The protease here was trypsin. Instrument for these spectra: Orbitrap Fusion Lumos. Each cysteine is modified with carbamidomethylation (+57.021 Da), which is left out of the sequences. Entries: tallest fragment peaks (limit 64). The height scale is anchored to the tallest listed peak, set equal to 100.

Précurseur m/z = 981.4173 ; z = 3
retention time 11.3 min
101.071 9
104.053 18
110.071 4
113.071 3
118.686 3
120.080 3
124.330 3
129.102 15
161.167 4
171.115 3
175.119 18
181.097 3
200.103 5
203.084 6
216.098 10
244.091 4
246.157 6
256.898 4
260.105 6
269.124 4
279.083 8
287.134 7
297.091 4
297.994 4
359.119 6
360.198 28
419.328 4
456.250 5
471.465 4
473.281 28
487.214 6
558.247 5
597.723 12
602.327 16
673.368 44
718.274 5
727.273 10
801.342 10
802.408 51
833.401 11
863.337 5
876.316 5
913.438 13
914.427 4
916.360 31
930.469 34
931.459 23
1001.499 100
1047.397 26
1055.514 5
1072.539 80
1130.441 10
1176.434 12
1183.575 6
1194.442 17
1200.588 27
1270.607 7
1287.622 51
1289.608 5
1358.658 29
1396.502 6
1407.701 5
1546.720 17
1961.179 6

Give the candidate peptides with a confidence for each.
KQDDADQDMM[Oxidation]MAGMASQAAQEAEINAR
Match probability: 0.95

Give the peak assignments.
101.07,imm. Q
104.05,imm. M
120.08,b(2)-H2O(2+)
175.12,y(1)
200.10,internal-QA
203.08,internal-MA
216.10,internal-SQ
244.09,internal-QD
246.16,y(2)
260.11,internal-MAG
269.12,internal-ASQ-H2O
279.08,internal-MM[Oxidation]
287.13,internal-ASQ
359.12,internal-QDD
360.20,y(3)
456.25,y(4)-NH3
473.28,y(4)
487.21,b(4)
558.25,b(5)
597.72,b(10)(2+)
602.33,y(5)
673.37,y(6)
718.27,b(13)-H2O(2+)
727.27,b(13)(2+)
801.34,b(7)
802.41,y(7)
913.44,y(8)-NH3
916.36,b(8)
930.47,y(8)
1001.50,y(9)
1047.40,b(9)
1055.51,y(10)-NH3
1072.54,y(10)
1130.44,b(10)-CH4SO
1176.43,b(10)-H2O
1183.58,y(11)-NH3
1194.44,b(10)
1200.59,y(11)
1270.61,y(12)-NH3
1287.62,y(12)
1358.66,y(13)
1396.50,b(12)
1546.72,y(15)

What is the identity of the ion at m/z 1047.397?
m/z 1047.397 is assigned as b(9), that is, the first 9 residues (KQDDADQDM), charge 1+.

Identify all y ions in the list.
y1, y2, y3, y4, y5, y6, y7, y8, y9, y10, y11, y12, y13 and y15.